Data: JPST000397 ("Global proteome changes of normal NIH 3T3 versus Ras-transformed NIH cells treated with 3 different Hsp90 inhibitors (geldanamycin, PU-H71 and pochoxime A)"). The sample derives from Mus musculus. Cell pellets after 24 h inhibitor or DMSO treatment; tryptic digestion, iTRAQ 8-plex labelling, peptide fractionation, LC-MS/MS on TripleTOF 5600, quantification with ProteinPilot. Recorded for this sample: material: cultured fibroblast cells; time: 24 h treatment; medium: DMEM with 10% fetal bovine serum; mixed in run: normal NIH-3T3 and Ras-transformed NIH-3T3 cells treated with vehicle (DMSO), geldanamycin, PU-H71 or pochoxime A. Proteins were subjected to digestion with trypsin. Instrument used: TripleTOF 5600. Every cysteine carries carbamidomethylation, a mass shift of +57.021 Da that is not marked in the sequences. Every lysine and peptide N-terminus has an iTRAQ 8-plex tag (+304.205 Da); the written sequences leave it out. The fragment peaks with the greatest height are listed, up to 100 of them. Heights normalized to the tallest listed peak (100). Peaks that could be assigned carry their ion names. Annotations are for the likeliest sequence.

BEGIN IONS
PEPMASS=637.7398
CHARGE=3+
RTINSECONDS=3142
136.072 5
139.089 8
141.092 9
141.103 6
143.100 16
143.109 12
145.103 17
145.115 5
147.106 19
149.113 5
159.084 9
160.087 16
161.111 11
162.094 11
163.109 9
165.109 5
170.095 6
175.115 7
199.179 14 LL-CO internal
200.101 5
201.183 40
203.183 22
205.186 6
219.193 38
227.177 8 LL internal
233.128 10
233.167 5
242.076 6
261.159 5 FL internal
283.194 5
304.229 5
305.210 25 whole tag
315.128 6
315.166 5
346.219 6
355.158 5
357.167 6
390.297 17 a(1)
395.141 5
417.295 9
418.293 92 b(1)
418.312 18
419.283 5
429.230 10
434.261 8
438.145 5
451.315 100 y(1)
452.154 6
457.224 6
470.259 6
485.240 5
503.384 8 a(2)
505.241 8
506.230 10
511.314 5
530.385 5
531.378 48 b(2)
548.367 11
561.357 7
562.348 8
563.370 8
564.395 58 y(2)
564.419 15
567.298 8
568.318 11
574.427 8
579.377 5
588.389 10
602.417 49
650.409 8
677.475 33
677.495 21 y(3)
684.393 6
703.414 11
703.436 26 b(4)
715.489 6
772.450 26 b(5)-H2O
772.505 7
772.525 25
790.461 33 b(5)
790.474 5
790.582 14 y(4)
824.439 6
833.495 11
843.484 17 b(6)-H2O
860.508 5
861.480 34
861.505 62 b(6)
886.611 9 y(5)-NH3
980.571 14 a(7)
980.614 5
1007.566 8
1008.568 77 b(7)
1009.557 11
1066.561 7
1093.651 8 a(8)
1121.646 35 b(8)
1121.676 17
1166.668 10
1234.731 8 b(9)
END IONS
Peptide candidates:
1. IIGDSAFLLILK (confidence 99%)
PTMs: only the fixed ones
Formula: C77[13C]14H155N19[15N]2O22
Error: -4.7 ppm
Cleavages seen: 10 of 11
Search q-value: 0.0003
Source protein: Alpha-mannosidase 2 (Man2a1, P27046)
Observed mass: 1910.198 Da
Order taken from the database: G3-D4